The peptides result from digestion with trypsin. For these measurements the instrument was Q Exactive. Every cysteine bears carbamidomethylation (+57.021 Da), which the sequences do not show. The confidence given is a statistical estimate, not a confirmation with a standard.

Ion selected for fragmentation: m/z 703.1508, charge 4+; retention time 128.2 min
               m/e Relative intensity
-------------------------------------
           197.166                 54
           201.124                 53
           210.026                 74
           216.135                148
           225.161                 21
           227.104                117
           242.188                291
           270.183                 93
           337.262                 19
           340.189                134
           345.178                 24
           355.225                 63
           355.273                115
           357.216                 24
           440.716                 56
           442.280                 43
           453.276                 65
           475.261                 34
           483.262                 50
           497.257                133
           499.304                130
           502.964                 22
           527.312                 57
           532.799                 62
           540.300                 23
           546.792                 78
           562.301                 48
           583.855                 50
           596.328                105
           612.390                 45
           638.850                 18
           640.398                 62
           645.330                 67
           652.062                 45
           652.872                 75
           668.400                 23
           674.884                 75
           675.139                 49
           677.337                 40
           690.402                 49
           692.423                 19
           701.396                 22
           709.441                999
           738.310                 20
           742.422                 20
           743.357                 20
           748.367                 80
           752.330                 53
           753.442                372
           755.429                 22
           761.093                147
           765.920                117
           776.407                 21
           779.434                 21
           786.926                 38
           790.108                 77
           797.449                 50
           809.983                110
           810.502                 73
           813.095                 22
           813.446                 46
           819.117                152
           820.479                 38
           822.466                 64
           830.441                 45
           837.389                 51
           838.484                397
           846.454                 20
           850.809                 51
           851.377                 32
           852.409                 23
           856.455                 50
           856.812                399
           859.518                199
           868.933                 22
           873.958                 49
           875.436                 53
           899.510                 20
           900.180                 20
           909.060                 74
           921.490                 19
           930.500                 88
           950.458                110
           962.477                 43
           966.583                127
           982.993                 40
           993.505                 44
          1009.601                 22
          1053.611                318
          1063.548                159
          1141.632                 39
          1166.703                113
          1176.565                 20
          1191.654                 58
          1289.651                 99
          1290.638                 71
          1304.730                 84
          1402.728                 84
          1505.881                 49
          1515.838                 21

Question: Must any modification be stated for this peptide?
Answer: The answer is no.

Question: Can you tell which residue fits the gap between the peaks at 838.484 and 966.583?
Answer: Difference 128.099, in line with lysine (K) (residue mass 128.095).

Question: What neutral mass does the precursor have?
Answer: Subtract 1.00728 from the m/z and multiply the result by 4: 2808.574 Da.

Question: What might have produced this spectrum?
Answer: LKLSSPDDHVVLPEIISKEPLGPAVR [99%]

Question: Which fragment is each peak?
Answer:
mz,ion
442.28,y4
499.30,y5
612.39,y6
709.44,y7
355.23,y7²⁺
838.48,y8
966.58,y9
1053.61,y10
527.31,y10²⁺
1166.70,y11
583.86,y11²⁺
640.40,y12²⁺
1505.88,y14
753.44,y14²⁺
809.98,y15²⁺
859.52,y16²⁺
909.06,y17²⁺
652.06,y18³⁺
690.40,y19³⁺
761.09,y21³⁺
819.12,y23³⁺
856.81,y24³⁺
899.51,y25³⁺
674.88,y25⁴⁺
242.19,b2
355.27,b3
856.46,b8
993.51,b9
497.26,b9²⁺
546.79,b10²⁺
1191.65,b11
596.33,b11²⁺
1304.73,b12
652.87,b12²⁺
701.40,b13²⁺
765.92,b14²⁺
822.47,b15²⁺
790.11,b22³⁺
692.42,y7-NH3
820.48,y8-H2O
225.16,b2-NH3
337.26,b3-H2O
813.45,b15-H2O²⁺
201.12,internal-LS
216.14,internal-SK
227.10,internal-PE
340.19,internal-LPE
345.18,internal-SKE
453.28,internal-LPEI
668.40,internal-PEIISK
675.14,y25⁴⁺ iso1